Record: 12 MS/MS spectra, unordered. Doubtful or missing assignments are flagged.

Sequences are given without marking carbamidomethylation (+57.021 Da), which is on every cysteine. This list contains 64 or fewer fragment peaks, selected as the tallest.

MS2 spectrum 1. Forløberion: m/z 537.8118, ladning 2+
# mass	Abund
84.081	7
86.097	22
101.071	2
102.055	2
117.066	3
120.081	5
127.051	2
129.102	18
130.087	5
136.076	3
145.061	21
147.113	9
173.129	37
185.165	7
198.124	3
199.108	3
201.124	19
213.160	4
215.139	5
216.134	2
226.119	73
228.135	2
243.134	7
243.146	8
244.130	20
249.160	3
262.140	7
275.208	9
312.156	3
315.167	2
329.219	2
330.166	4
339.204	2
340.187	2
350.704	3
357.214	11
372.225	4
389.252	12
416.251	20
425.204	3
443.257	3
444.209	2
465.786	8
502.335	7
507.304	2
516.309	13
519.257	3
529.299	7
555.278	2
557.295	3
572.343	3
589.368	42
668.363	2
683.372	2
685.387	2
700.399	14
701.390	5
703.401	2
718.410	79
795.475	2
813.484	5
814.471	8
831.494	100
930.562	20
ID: (+42.01)-TVLESLNKK selected as M+1
Est. probability: 0.99
Calculated mass: 1072.6128 Da
Share of listed intensity explained: 71%
Cleavages seen: 8 of 8
Order not fixed by the main ion series: none
Identified fragments:
831.494 → y7
718.410 → y6
589.368 → y5
173.129 → internal SL-CO
86.097 → imm(L/I)
930.562 → y8
416.251 → y7(2+)
201.124 → internal SL
129.102 → y1-H2O
700.399 → y6-H2O
389.252 → y3
147.113 → y1
275.208 → y2
243.146 → internal NK
465.786 → y8(2+)
814.471 → y7-NH3
502.335 → y4
84.081 → imm(K-NH3)
243.134 → b2
185.165 → internal VL-CO
215.139 → a2
130.087 → y1-NH3
701.390 → y6-NH3
813.484 → y7-H2O
213.160 → internal VL
330.166 → internal LES
372.225 → y3-NH3
350.704 → y6-H2O(2+)
443.257 → internal LESL
312.156 → internal LES-H2O
572.343 → y5-NH3
228.135 → internal LN
444.209 → internal ESLN
102.055 → imm(E)
315.167 → internal SLN

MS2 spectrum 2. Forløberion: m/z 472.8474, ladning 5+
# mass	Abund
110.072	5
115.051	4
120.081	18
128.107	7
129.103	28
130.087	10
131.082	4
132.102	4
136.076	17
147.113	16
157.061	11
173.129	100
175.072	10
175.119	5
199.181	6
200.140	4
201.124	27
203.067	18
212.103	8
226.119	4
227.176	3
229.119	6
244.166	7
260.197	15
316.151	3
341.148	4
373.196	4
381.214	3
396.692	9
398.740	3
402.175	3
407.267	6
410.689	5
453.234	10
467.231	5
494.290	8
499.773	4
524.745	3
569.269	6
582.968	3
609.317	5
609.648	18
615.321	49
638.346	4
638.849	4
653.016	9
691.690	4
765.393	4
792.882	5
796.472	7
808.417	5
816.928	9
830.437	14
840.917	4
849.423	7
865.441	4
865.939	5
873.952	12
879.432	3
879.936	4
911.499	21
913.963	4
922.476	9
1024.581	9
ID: not identified

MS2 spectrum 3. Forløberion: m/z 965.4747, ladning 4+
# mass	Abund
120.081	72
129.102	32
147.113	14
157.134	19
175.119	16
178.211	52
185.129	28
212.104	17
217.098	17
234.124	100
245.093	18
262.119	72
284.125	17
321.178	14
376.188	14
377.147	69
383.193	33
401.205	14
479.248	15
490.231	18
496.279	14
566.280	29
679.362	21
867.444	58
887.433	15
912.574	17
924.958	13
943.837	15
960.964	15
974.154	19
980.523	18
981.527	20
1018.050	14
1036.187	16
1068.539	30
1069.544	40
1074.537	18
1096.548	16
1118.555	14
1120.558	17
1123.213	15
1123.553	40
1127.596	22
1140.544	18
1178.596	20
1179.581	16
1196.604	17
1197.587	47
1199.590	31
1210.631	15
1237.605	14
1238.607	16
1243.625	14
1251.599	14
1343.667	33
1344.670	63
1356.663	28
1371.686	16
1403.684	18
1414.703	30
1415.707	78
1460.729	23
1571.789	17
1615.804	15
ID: no confident match

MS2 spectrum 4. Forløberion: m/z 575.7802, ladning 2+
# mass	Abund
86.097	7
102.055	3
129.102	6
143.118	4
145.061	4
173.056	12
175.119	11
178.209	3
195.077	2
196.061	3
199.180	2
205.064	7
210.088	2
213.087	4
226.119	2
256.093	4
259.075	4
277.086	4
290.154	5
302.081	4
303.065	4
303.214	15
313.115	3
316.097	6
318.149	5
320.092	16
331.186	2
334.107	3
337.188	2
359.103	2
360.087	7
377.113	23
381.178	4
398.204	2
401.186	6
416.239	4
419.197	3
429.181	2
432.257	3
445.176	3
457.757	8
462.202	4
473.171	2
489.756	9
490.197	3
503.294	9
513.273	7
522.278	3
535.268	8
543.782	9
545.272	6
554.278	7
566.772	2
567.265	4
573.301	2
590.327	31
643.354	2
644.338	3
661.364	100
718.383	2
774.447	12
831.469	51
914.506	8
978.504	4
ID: (+42.01)-EM(+15.99)GIASAEKR selected as M+1
Est. probability: 0.99
Calculated mass: 1148.5496 Da
Share of listed intensity explained: 60%
Cleavages seen: 9 of 9
Order not fixed by the main ion series: none
Identified fragments:
661.364 → y6
831.469 → y8
590.327 → y5
303.214 → y2
774.447 → y7
175.119 → y1
489.756 → y9(2+)
503.294 → y4
457.757 → y9-CH4SO(2+)
914.506 → y9-CH4SO
205.064 → internal M(+15.99)G
86.097 → imm(L/I)
318.149 → internal M(+15.99)GI
567.265 → parent-NH3(2+) M+1
978.504 → y9
416.239 → y8(2+)
102.055 → imm(E)
644.338 → y6-NH3
432.257 → y3
331.186 → y6(2+)
643.354 → y6-H2O
566.772 → parent-NH3(2+)
573.301 → y5-NH3

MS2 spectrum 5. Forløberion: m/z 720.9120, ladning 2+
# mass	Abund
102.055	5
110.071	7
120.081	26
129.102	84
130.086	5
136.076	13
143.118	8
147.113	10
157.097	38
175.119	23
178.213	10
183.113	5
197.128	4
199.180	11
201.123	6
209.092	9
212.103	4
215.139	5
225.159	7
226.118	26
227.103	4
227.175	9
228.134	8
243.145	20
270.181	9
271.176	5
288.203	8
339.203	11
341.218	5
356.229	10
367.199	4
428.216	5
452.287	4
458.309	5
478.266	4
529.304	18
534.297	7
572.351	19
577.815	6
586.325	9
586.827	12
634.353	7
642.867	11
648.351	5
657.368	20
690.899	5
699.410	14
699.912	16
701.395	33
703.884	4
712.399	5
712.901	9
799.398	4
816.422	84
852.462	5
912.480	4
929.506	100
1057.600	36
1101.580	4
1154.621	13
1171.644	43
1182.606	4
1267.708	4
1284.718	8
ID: (+42.01)-ILNKLDENGIIR selected as M+1
Est. probability: 0.90
Calculated mass: 1438.8144 Da
Share of listed intensity explained: 56%
Cleavages seen: 10 of 11
Order not fixed by the main ion series: G9-I10
Identified fragments:
929.506 → y8
816.422 → y7
1171.644 → y10
1057.600 → y9
701.395 → y6
175.119 → y1
243.145 → internal NK
572.351 → y5
529.304 → y9(2+)
1154.621 → y10-NH3
586.827 → y10(2+) M+1
199.180 → internal II-CO
642.867 → y11(2+)
356.229 → internal LNK
586.325 → y10(2+)
227.175 → internal II
288.203 → y2
228.134 → internal LN
1284.718 → y11
634.353 → y11-NH3(2+)
577.815 → y10-NH3(2+)
271.176 → y2-NH3
102.055 → imm(E)
458.309 → y4
1267.708 → y11-NH3
799.398 → y7-NH3
912.480 → y8-NH3

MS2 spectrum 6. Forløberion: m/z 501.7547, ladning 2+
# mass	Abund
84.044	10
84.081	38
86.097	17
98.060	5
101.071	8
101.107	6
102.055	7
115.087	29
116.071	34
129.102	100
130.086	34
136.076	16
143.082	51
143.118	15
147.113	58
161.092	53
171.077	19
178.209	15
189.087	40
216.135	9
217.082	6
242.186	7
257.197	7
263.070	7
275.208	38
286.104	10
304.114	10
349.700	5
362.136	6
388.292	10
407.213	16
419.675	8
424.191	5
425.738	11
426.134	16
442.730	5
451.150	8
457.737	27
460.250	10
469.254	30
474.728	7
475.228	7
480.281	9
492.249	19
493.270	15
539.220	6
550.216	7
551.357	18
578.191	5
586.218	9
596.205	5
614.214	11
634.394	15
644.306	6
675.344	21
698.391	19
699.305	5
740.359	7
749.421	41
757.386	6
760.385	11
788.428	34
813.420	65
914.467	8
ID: STDM(+15.99)YIKK selected as M+1
Est. probability: 0.99
Calculated mass: 1000.4899 Da
Share of listed intensity explained: 70%
Cleavages seen: 7 of 7
Order not fixed by the main ion series: none
Identified fragments:
129.102 → y1-H2O
813.420 → y6
147.113 → y1
161.092 → a2
749.421 → y6-CH4SO
189.087 → b2
275.208 → y2
84.081 → imm(K-NH3)
130.086 → y1-NH3
469.254 → parent-CH4SO(2+)
457.737 → y7(2+)
698.391 → y5
492.249 → parent-H2O(2+)
171.077 → b2-H2O
551.357 → y4
86.097 → imm(L/I)
136.076 → imm(Y)
407.213 → y6(2+)
426.134 → internal DM(+15.99)Y
634.394 → y5-CH4SO
614.214 → b5
425.738 → y7-CH4SO(2+)
388.292 → y3
304.114 → b3
286.104 → b3-H2O
586.218 → a5
914.467 → y7
451.150 → b4
257.197 → y2-H2O
263.070 → internal DM(+15.99)
550.216 → b5-CH4SO
242.186 → internal IK
217.082 → internal TD
539.220 → internal DM(+15.99)YI
101.107 → imm(K)
596.205 → b5-H2O
424.191 → internal M(+15.99)YI
349.700 → y5(2+)

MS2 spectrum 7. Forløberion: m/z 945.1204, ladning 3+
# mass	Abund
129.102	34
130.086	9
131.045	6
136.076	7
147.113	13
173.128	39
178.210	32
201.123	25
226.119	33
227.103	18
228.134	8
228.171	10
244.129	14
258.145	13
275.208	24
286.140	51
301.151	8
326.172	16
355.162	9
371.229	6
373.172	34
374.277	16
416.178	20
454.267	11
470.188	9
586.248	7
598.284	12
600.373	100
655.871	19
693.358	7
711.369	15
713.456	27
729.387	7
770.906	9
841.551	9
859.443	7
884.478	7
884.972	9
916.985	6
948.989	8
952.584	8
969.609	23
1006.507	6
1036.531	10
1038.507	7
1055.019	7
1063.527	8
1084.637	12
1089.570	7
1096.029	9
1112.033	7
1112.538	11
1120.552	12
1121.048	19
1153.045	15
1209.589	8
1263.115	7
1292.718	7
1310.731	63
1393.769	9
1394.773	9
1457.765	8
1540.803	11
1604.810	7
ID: (+42.01)-SLGDLNN(+0.98)DENLM(+15.99)M(+15.99)PEDQKLPEVKK selected as M+1
Est. probability: 0.50
Other candidates: (+42.01)-SLGDLNNDEN(+0.98)LM(+15.99)M(+15.99)PEDQKLPEVKK selected as M+1, 0.20; (+42.01)-SLGDLN(+0.98)NDENLM(+15.99)M(+15.99)PEDQKLPEVKK selected as M+1, 0.15; (+42.01)-SLGDLNNDENLM(+15.99)M(+15.99)PEDQKLPEVKK selected as M+2, 0.05
Identified fragments (best match):
600.373 → y5
1310.731 → y11
286.140 → internal LGD
129.102 → y1-H2O
713.456 → y6
275.208 → y2
969.609 → y8
1121.048 → y19-CH4SO(2+)
655.871 → y11(2+)
326.172 → internal PEV
374.277 → y3
1153.045 → y19(2+)
711.369 → internal PEDQKL
147.113 → y1
598.284 → internal PEDQK
1084.637 → y9
454.267 → internal PEVK
1540.803 → y13-CH4SO
1394.773 → y12-CH4SO M+1
841.551 → y7
470.188 → internal PEDQ
130.086 → y1-NH3
1393.769 → y12-CH4SO
1457.765 → y12
1209.589 → y20(2+)
952.584 → y8-NH3
1038.507 → y17(2+)
1292.718 → y11-H2O
1604.810 → y13
859.443 → y14(2+)
729.387 → y12(2+)
1006.507 → y17-CH4SO(2+)

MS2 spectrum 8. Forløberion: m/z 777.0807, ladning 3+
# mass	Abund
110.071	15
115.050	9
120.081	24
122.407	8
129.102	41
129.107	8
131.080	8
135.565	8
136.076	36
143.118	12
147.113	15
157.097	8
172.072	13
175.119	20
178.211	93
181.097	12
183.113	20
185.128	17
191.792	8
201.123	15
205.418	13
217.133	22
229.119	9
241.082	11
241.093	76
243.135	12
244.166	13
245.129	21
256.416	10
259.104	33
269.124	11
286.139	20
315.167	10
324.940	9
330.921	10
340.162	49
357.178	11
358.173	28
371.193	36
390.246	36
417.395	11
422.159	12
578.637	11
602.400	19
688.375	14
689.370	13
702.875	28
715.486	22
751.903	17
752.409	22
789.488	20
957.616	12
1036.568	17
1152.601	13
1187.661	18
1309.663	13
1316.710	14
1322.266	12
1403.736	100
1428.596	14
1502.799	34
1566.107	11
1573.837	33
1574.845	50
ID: (+42.01)-AGSVVDAIAVSEDDEILLVSKR selected as M+1
Est. probability: 0.99
Calculated mass: 2327.2220 Da
Share of listed intensity explained: 34%
Cleavages seen: 11 of 21
Order not fixed by the main ion series: A1-V4, V5-I8, E15-I16, L18-V19, S20-K21
Identified fragments:
1403.736 → y12
1574.845 → y14 M+1
371.193 → internal DAIA
390.246 → y3
1502.799 → y13
1573.837 → y14
715.486 → y6
752.409 → y13(2+) M+1
175.119 → y1
286.139 → internal VDA
602.400 → y5
1187.661 → y10
751.903 → y13(2+)
1316.710 → y11
957.616 → y8
357.178 → b4

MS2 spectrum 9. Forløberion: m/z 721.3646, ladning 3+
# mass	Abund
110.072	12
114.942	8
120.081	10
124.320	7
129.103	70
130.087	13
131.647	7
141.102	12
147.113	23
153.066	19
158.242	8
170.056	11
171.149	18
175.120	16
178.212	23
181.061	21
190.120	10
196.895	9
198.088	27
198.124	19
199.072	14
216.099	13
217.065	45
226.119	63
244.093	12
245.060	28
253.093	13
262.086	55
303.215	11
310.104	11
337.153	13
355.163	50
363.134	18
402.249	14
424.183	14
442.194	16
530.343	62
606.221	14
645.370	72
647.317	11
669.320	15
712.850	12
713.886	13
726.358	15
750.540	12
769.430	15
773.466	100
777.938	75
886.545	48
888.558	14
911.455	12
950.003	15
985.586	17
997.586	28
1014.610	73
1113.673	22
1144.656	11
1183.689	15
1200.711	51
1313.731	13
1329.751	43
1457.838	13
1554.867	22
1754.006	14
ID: M(+15.99)NTNEPQESVQIKDLNRK selected as M+2
Est. probability: 0.99
Calculated mass: 2159.0641 Da
Share of listed intensity explained: 71%
Cleavages seen: 13 of 17
Order not fixed by the main ion series: M1-N2, N4-E5, P6-Q7, L15-N16
Identified fragments:
773.466 → y6
777.938 → y13(2+)
1014.610 → y8
645.370 → y5
129.103 → y1-H2O
226.119 → internal PQ
530.343 → y4
262.086 → b2
1200.711 → y10
355.163 → internal EPQ
886.545 → y7
1329.751 → y11
245.060 → b2-NH3
997.586 → y8-NH3
198.088 → b2-CH4SO
147.113 → y1
1113.673 → y9
1554.867 → y13
198.124 → internal PQ-CO
363.134 → b3
442.194 → internal TNEP
950.003 → y16(2+)
769.430 → y13-NH3(2+)
1183.689 → y10-NH3
669.320 → internal PQESVQ
606.221 → b5
130.087 → y1-NH3
337.153 → internal EPQ-H2O
216.099 → internal NT
244.093 → internal NE
303.215 → y2

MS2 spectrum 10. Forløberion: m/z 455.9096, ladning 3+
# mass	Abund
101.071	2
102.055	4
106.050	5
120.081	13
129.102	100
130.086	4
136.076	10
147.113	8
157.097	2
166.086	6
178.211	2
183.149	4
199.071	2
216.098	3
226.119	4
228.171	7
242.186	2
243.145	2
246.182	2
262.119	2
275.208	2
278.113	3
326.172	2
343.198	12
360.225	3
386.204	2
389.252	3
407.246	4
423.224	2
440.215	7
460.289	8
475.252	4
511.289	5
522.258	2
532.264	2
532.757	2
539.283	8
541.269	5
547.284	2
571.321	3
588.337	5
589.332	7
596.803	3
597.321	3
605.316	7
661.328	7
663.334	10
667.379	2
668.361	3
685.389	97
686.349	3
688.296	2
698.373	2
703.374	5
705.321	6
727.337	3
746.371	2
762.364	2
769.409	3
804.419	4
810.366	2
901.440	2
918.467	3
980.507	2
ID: (+42.01)-LKYNTNEANKK selected as M+1
Est. probability: 0.99
Calculated mass: 1363.7096 Da
Share of listed intensity explained: 43%
Cleavages seen: 10 of 10
Order not fixed by the main ion series: none
Identified fragments:
129.102 → y1-H2O
136.076 → imm(Y)
460.289 → y4
147.113 → y1
589.332 → y5
605.316 → y10(2+)
541.269 → y9(2+)
703.374 → y6
130.086 → y1-NH3
804.419 → y7
102.055 → imm(E)
571.321 → y5-H2O
596.803 → y10-NH3(2+)
389.252 → y3
686.349 → y6-NH3
918.467 → y8
278.113 → internal YN
216.098 → internal NT
532.757 → y9-NH3(2+)
532.264 → y9-H2O(2+)
901.440 → y8-NH3
275.208 → y2
243.145 → internal NK

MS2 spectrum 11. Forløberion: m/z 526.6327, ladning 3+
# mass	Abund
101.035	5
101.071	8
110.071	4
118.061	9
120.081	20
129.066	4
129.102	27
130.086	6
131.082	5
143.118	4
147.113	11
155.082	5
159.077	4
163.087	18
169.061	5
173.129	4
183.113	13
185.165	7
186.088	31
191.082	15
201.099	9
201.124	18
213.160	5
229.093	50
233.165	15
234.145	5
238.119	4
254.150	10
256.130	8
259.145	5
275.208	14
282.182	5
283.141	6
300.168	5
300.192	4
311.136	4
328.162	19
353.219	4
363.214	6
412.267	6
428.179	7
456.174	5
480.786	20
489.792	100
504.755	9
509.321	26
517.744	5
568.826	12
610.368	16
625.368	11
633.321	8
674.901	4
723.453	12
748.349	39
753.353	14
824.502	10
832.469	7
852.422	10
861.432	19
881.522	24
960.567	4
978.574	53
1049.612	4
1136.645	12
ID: (+42.01)-GQ(+0.98)VLSAPGTITPHKK selected as M+1
Est. probability: 0.85
Calculated mass: 1575.8621 Da
Share of listed intensity explained: 55%
Cleavages seen: 13 of 14
Order not fixed by the main ion series: G1-Q2
Identified fragments:
489.792 → y9(2+)
978.574 → y9
129.102 → y1-H2O
509.321 → y4
881.522 → y8
480.786 → y9-H2O(2+)
201.124 → internal LS
610.368 → y5
275.208 → y2
183.113 → internal LS-H2O
1136.645 → y11
568.826 → y11(2+)
723.453 → y6
147.113 → y1
625.368 → y12(2+)
824.502 → y7
256.130 → internal SAP
185.165 → internal VL-CO
412.267 → y3
363.214 → internal PHK
130.086 → y1-NH3
213.160 → internal VL
155.082 → internal PG
282.182 → internal VLS-H2O
131.082 → internal SA-CO
674.901 → y13(2+)
1049.612 → y10
159.077 → internal SA
960.567 → y9-H2O
238.119 → internal SAP-H2O
110.071 → imm(H)
173.129 → internal LS-CO
300.192 → internal VLS

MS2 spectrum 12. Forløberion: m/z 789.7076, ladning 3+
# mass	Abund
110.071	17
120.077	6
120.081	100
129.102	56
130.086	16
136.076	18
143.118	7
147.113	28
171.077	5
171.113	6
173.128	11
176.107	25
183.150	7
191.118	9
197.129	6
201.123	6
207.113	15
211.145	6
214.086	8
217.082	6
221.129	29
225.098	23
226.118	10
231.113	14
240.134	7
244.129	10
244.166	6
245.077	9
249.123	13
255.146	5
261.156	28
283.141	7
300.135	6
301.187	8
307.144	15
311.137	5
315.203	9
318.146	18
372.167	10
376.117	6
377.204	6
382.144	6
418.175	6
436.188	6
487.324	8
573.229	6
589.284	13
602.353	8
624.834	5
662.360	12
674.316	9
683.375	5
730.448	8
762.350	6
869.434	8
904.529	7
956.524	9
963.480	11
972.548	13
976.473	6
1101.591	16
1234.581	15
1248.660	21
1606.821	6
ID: FTSFMM(+15.99)DEIFENQKDLINK selected as M+1
Est. probability: 0.55
Other candidates: FTSFM(+15.99)MDEIFENQKDLINK selected as M+1, 0.45
Identified fragments (best match):
120.081 → imm(F)
129.102 → y1-H2O
221.129 → a2
261.156 → y2
147.113 → y1
1248.660 → y10
318.146 → b3-H2O
1101.591 → y9
130.086 → y1-NH3
231.113 → b2-H2O
249.123 → b2
972.548 → y8
244.129 → y2-NH3
245.077 → internal DE
602.353 → y5
730.448 → y6
487.324 → y4
244.166 → y4(2+)
217.082 → internal DE-CO
624.834 → y10(2+)

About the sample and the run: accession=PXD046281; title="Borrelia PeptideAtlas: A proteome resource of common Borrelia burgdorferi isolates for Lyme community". The sample was sourced from Borreliella burgdorferi.